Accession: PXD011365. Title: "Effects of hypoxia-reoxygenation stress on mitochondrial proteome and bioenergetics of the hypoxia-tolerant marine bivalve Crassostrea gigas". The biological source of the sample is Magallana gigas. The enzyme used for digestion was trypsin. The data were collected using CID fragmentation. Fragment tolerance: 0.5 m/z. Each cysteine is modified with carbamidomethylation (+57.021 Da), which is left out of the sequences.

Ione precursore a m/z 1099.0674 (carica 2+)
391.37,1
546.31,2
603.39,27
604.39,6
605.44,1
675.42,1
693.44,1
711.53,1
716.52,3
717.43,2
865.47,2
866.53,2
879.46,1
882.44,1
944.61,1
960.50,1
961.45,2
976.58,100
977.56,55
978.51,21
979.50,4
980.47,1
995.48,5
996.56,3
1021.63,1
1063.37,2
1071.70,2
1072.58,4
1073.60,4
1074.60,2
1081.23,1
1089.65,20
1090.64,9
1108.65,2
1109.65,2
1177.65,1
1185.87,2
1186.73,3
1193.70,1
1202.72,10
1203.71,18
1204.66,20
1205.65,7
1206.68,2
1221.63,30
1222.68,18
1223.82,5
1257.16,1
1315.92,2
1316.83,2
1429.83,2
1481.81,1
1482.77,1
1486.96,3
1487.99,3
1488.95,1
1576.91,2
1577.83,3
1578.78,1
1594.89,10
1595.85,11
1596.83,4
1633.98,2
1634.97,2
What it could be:
  EATDFFGNLLLPYIPDMLK (confidence 0.99)
Modified residues: none
Formula: C104H157N21O29S
Calculated monoisotopic mass: 2196.1177 Da
Precursor error: +1.2 ppm
Matched intensity: 81%
Neutral mass: 2196.120 Da
Order not shown by the fragments: E1-F6, G7-N8, P15-K19
Assigned peaks: y5 = 603.39, y5 iso1 = 604.39, y6 = 716.52, b8-NH3 = 865.47, y7 = 879.46, y8 = 976.58, y8 iso1 = 977.56, b9 = 995.48, b9 iso1 = 996.56, y9-H2O = 1071.70, y9-NH3 = 1072.58, y9 = 1089.65, y9 iso1 = 1090.64, y10 = 1202.72, b11-H2O = 1203.71, b11-NH3 = 1204.66, b11-NH3 iso1 = 1205.65, b11 = 1221.63, b11 iso1 = 1222.68, y11 = 1315.92, y11 iso1 = 1316.83, b13 = 1481.81, y13 = 1486.96, y13 iso1 = 1487.99, b14-NH3 = 1577.83, b14-NH3 iso1 = 1578.78, b14 = 1594.89, b14 iso1 = 1595.85